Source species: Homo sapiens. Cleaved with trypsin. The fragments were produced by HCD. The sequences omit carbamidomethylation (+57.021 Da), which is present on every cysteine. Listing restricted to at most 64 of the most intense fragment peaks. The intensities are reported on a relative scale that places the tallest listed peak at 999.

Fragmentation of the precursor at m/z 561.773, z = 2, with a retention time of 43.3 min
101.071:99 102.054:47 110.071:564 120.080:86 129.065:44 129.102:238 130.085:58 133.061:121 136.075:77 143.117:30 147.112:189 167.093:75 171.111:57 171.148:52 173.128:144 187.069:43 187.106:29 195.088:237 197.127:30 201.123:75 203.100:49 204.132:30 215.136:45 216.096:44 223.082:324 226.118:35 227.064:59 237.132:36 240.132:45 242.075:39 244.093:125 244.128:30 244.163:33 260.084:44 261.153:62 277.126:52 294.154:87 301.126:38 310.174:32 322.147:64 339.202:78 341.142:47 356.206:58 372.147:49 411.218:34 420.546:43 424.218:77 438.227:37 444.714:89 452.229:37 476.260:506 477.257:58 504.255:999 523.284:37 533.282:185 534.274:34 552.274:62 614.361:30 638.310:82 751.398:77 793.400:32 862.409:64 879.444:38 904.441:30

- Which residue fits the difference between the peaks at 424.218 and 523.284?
  Gap 99.066: valine (V), residue mass 99.068.

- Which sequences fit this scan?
  DQQLDVYNK 99%

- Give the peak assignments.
  101.071: imm. Q
129.102: y1-H2O
130.085: y1-NH3
136.075: imm. Y
147.112: y1
216.096: a2
227.064: b2-NH3
244.093: b2
244.128: y2-NH3
261.153: y2
372.147: b3
424.218: y3
504.255: y8++
523.284: y4
638.310: y5
751.398: y6
862.409: b7
879.444: y7

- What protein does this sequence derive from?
  Protein unc-13 homolog C (UNC13C, Q8NB66), residues 685 to 693.